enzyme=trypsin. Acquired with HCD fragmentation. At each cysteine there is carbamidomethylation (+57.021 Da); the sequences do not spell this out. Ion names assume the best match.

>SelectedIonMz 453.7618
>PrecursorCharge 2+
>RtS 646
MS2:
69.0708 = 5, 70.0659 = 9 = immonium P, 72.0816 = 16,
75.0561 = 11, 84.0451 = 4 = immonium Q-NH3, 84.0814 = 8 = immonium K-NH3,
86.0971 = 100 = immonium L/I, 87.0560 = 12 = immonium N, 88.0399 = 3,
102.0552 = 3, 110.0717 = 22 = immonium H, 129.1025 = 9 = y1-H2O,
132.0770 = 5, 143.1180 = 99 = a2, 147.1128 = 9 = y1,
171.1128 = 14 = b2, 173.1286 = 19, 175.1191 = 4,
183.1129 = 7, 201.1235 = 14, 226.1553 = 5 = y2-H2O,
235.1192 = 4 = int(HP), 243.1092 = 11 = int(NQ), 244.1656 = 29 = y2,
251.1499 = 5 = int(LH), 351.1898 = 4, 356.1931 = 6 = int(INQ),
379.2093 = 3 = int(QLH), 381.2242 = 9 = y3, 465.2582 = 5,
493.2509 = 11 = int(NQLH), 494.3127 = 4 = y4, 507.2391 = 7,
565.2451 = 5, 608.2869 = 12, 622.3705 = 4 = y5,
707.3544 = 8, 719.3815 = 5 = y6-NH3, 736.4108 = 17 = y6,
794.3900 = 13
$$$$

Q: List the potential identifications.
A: GINQLHPK
How sure: very high

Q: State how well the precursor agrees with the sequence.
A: Using the theoretical m/z of 453.7614, one obtains an error of +0.8 ppm.